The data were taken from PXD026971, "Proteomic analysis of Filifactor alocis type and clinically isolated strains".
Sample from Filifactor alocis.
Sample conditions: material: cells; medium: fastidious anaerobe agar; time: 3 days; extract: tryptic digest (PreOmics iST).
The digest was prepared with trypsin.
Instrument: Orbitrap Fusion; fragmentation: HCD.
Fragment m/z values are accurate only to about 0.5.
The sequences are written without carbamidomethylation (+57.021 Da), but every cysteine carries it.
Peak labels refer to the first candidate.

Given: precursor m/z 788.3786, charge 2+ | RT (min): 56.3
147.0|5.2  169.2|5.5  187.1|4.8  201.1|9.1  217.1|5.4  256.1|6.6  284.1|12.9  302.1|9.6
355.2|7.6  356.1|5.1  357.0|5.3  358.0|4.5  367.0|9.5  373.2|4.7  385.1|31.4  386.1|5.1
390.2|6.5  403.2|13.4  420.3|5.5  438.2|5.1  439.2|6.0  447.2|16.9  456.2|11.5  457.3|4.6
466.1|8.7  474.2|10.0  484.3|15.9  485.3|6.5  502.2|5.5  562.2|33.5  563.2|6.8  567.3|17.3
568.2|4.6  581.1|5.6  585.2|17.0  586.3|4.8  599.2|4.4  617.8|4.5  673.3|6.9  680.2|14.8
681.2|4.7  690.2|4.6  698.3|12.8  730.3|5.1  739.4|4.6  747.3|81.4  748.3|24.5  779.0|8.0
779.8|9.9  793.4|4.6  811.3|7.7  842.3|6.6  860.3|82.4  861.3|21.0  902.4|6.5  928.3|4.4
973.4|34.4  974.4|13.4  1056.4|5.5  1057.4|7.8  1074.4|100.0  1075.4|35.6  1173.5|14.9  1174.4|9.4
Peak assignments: 1074.4 is y10, 860.3 is y8, 747.3 is y7, 1075.4 is y10 iso1, 973.4 is y9, 562.2 is y5, 385.1 is b4-18, 748.3 is y7 iso1, 861.3 is y8 iso1, 585.2 is b6-18, 447.2 is y4, 484.3 is b5-18, 1173.5 is y11, 403.2 is b4, 974.4 is y9 iso1, 284.1 is b3-18, 698.3 is b7-18, 474.2 is a5, 302.1 is b3, 1174.4 is y11 iso1, 1057.4 is y10-17, 811.3 is b8-18, 673.3 is y6-17, 563.2 is y5 iso1, 842.3 is y8-18, 390.2 is y3, 485.3 is b5-18 iso1, 1056.4 is y10-18, 502.2 is b5, 147.0 is y1, 730.3 is y7-17, 386.1 is b4-18 iso1, 586.3 is b6-18 iso1, 187.1 is b2, 690.2 is y6
Peptide candidates: {"EGDTVTILGQDGNEK": 0.99}
PTMs: none; Calculated mass: 1574.7424 Da; Matched intensity: 77%; Bond coverage: 12 of 14; Source protein: Alanine racemase (alr, D6GTD8); Location: 339-353; Protein's organism: Filifactor alocis; Neutral mass: 1574.743 Da